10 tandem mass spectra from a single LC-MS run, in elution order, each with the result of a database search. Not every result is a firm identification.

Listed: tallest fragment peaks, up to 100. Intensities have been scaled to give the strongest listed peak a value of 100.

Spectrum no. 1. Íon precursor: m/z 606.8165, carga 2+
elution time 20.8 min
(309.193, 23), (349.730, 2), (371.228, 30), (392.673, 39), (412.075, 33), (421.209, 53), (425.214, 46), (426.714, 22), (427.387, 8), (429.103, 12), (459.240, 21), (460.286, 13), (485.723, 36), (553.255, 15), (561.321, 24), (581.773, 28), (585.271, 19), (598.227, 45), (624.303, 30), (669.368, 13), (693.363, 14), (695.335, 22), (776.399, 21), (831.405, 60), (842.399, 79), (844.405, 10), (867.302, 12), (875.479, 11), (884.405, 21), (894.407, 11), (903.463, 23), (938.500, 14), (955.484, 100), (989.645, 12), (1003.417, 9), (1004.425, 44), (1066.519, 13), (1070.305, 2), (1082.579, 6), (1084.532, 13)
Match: KELFAAN(deam)QYK (65%); or KELFAANQ(deam)YK (30%)
The fragments leave the site open.
Organism: Chlamydomonas reinhardtii
Annotation for the leading candidate: 371.228 = b3, 421.209 = y3-NH3, 553.255 = y4, 624.303 = y5, 695.335 = y6, 842.399 = y7, 903.463 = b8, 955.484 = y8, 1066.519 = b9, 1084.532 = y9

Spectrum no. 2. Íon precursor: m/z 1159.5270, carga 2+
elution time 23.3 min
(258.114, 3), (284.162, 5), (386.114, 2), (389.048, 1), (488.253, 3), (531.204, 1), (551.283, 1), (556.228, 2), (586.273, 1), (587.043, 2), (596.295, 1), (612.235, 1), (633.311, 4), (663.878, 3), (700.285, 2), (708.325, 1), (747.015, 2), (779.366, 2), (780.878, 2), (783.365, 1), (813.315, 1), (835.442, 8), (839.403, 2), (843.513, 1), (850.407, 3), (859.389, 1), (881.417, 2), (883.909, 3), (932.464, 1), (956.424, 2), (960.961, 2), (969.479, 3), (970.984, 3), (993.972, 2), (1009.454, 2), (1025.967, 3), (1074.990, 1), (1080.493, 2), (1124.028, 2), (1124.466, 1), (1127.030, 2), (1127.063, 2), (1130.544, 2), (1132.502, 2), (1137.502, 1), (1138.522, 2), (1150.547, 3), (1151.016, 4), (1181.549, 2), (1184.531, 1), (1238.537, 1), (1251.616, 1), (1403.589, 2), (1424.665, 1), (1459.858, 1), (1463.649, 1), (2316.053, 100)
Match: PVSPSGAEGGGPSGPSAM(ox)FGSGAGAGR (75%); or PVSPSGAEGGGPSGP(ox)SAMFGSGAGAGR (10%)
The fragments leave the site open.
Organism: Chlamydomonas reinhardtii
Annotation for the leading candidate: 284.162 = b3, 488.253 = y6, 596.295 = b7, 779.366 = y9, 839.403 = b10, 1009.454 = y24-NH3²⁺, 1080.493 = b13, 1137.502 = b14, 1151.016 = precursor-NH3²⁺, 1181.549 = y13, 1238.537 = y14

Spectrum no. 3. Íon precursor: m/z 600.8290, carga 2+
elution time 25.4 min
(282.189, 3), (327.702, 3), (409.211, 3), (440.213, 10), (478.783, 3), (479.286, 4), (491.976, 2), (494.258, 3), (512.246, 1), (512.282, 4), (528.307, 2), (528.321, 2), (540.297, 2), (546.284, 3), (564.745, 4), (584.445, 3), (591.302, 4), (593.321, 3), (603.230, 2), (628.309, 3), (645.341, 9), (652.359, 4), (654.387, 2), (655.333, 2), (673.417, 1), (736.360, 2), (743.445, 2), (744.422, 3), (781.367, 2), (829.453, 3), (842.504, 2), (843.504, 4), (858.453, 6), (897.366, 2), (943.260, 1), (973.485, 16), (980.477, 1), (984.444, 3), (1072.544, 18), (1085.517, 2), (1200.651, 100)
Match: KVDNVVNWAR (99%)
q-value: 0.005; Organism: Chlamydomonas reinhardtii
Annotation: 440.213 = b4-NH3, 546.284 = y4, 628.309 = y5-NH3, 645.341 = y5, 744.422 = y6, 858.453 = y7, 973.485 = y8, 1072.544 = y9, 1200.651 = precursor

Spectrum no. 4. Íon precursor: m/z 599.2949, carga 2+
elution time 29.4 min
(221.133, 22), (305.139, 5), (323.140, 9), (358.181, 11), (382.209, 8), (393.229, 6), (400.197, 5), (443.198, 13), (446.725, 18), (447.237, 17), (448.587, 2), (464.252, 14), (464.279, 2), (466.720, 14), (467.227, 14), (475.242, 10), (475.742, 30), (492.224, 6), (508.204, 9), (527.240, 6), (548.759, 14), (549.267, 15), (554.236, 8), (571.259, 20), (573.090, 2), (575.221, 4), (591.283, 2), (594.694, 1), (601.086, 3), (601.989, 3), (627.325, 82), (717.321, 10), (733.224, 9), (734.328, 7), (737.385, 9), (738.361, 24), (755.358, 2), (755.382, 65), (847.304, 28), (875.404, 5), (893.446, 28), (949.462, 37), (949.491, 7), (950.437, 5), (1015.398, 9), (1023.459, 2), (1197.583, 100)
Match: TFGHQYAFAR (99%)
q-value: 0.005; Organism: Chlamydomonas reinhardtii
Annotation: 393.229 = y3, 443.198 = b4, 446.725 = y7²⁺, 447.237 = y4-NH3, 466.720 = y8-NH3²⁺, 475.242 = y8²⁺, 548.759 = y9²⁺, 554.236 = b5-NH3, 571.259 = b5, 627.325 = y5, 734.328 = b6, 738.361 = y6-NH3, 755.382 = y6, 875.404 = y7-NH3, 949.462 = y8, 1023.459 = b9, 1197.583 = precursor

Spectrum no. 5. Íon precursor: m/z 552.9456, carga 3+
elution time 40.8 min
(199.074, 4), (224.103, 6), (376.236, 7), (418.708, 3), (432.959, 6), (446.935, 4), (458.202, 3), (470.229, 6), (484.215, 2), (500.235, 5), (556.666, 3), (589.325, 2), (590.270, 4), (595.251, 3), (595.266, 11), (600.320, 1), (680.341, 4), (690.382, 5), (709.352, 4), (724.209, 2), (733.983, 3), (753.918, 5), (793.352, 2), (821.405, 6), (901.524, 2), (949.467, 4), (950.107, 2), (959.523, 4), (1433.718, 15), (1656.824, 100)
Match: S(-h2o)PGYAHLQMTDVISR (85%)
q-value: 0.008; Organism: Chlamydomonas reinhardtii
Annotation: 224.103 = b3, 418.708 = b8²⁺, 458.202 = b5, 589.325 = y5, 595.266 = b6, 600.320 = y10²⁺, 690.382 = y6, 821.405 = y7, 949.467 = y8, 1433.718 = y12, 1656.824 = precursor

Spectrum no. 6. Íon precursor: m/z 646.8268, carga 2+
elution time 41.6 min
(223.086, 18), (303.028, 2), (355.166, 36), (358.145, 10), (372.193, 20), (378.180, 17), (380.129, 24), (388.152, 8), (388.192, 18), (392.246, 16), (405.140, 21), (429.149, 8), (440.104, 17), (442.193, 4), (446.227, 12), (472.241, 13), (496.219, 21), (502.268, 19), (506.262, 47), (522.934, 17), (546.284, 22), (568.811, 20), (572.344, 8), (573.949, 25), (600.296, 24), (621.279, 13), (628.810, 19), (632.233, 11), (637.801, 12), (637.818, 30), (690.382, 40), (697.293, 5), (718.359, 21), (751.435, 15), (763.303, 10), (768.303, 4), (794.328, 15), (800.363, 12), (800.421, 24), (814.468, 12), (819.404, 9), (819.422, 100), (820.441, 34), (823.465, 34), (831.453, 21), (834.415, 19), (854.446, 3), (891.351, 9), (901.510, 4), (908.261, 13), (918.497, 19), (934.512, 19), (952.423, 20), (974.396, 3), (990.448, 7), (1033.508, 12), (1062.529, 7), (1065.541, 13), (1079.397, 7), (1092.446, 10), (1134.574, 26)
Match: SATDVEALN(deam)MLK (95%)
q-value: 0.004; Organism: Chlamydomonas reinhardtii
Annotation: 506.262 = y4, 637.818 = precursor-H2O²⁺, 690.382 = y6, 819.422 = y7, 918.497 = y8, 1033.508 = y9, 1134.574 = y10

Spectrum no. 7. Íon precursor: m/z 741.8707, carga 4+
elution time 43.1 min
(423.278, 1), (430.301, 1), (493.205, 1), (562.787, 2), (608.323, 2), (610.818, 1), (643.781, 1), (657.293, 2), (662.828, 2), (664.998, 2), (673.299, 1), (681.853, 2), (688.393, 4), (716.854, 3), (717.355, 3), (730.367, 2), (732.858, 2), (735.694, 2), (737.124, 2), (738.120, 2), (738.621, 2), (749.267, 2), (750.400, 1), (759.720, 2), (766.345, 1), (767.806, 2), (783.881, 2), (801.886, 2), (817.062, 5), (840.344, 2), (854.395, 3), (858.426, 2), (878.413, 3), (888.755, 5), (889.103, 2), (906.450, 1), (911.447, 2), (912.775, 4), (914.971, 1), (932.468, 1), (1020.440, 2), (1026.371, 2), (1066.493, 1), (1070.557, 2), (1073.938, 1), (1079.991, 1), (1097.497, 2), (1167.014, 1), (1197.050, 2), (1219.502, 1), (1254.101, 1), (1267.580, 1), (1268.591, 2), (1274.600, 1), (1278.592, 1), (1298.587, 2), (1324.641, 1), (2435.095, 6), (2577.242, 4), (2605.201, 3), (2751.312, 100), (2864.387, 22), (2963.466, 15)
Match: VLSSQN(deam)GREYLLEEEQRGGEEEIVAK at M+1 (80%)
Annotation: 430.301 = y4, 608.323 = y11²⁺, 688.393 = y6, 716.854 = y25⁴⁺, 737.124 = precursor-H2O⁴⁺, 759.720 = y19³⁺, 801.886 = y14²⁺, 817.062 = y21³⁺, 858.426 = y15²⁺, 888.755 = y23³⁺, 906.450 = y16-NH3²⁺, 914.971 = y16²⁺, 1070.557 = y10-NH3, 1267.580 = b22²⁺, 2577.242 = y22, 2751.312 = y24, 2864.387 = y25, 2963.466 = precursor

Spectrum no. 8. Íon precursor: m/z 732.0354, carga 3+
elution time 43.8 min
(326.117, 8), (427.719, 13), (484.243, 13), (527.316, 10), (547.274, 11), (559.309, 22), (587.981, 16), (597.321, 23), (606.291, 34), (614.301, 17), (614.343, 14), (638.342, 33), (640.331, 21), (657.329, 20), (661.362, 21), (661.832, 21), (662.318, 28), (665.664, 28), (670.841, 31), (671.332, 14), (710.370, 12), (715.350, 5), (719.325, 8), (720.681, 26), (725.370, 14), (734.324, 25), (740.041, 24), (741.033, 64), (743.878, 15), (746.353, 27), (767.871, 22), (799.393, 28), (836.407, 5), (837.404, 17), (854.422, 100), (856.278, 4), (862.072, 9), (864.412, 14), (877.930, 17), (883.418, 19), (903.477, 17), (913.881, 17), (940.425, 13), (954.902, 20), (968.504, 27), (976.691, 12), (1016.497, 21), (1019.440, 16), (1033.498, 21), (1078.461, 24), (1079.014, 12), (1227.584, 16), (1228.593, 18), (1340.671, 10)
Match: SKELTTEID(-h2o)NNIEQISSYK (25%); or SKELTT(-h2o)EIDNNIEQISSYK (5%); or SKELTTE(-h2o)IDNNIEQISSYK (5%)
The fragments leave the site open.
Annotation for the leading candidate: 427.719 = y7²⁺, 484.243 = y4, 559.309 = b5, 597.321 = y5, 614.301 = b11²⁺, 661.832 = b12-H2O²⁺, 662.318 = b12-NH3²⁺, 670.841 = b12²⁺, 725.370 = y6, 767.871 = y13²⁺, 799.393 = b14²⁺, 836.407 = y7-H2O, 837.404 = y7-NH3, 854.422 = y7, 1227.584 = b11, 1228.593 = b11 M+1, 1340.671 = b12

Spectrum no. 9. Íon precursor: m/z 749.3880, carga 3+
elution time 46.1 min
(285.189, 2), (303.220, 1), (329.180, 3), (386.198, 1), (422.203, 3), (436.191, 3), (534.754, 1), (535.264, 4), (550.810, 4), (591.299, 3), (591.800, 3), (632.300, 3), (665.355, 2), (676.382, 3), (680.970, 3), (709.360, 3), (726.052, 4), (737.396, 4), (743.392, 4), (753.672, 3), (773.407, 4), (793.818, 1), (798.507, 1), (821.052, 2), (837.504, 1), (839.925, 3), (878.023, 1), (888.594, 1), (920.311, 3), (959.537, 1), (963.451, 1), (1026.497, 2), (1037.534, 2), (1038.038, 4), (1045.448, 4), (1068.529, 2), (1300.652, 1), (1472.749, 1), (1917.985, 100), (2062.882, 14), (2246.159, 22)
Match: ATGVPFQTDATGHILPHGGELK (75%)
Annotation: 329.180 = b4, 550.810 = y10²⁺, 665.355 = y13²⁺, 737.396 = y7, 743.392 = precursor-H2O³⁺, 773.407 = y15²⁺, 1037.534 = y20²⁺, 1917.985 = y18, 2246.159 = precursor

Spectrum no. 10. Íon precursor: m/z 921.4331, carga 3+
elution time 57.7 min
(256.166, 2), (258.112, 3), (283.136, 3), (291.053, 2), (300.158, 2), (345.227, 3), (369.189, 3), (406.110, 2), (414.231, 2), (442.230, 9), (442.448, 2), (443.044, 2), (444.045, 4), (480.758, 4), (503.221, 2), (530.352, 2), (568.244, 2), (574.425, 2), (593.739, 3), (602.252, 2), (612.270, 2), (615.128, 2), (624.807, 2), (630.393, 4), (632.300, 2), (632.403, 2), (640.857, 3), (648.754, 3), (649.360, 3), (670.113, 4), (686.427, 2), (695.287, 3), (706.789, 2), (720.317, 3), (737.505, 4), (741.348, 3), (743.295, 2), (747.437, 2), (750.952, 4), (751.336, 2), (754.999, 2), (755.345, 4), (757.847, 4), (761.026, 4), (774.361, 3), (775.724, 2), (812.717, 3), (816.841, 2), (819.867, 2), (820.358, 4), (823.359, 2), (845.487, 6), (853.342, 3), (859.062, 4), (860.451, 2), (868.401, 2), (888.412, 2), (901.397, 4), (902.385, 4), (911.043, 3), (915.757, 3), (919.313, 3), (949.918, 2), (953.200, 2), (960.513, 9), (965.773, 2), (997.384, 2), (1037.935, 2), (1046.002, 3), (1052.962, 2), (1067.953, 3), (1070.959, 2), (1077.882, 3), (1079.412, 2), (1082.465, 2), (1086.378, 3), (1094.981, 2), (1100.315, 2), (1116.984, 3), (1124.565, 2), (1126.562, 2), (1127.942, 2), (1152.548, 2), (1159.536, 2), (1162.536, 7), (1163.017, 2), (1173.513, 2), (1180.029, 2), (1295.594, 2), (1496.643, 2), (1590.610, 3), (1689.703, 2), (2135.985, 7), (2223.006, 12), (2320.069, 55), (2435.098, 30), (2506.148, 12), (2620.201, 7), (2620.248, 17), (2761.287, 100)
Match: AALADPSN(deam)SVHQMWEYDSQTALVAR at M+1 (75%); or AALADPSNSVHQ(deam)MWEYDSQTALVAR at M+1 (5%)
Organism: Chlamydomonas reinhardtii
Annotation for the leading candidate: 256.166 = b3, 300.158 = int LAD, 345.227 = y3, 442.230 = b5, 480.758 = y9²⁺, 630.393 = y6, 741.348 = b8, 755.345 = b14²⁺, 819.867 = b15²⁺, 845.487 = y8, 901.397 = b16²⁺, 960.513 = y9, 1116.984 = b20²⁺, 2135.985 = y18, 2223.006 = y19, 2320.069 = y20, 2435.098 = y21, 2506.148 = y22, 2761.287 = precursor

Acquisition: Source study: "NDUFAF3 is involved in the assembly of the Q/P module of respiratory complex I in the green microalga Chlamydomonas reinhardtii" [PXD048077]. Material from Chlamydomonas reinhardtii was analysed. The study asks how mitochondrial complex I, including the ferredoxin bridge and carbonic anhydrase domain, is assembled in Chlamydomonas reinhardtii, focusing on the assembly factor NDUFAF3. Mitochondria from a strain with C-terminally 3xFLAG-tagged NDUFAF3 were used for anti-FLAG immunoprecipitations, compared with wild-type mitochondria. Protein G immunoprecipitations with or without TYKY antibodies were also run, and interacting proteins were identified by mass spectrometry. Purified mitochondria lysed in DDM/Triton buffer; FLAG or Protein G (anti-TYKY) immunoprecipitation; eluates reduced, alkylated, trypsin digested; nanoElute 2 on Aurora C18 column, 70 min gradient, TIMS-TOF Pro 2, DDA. The proteins had been digested by trypsin. Data acquired on Q Exactive.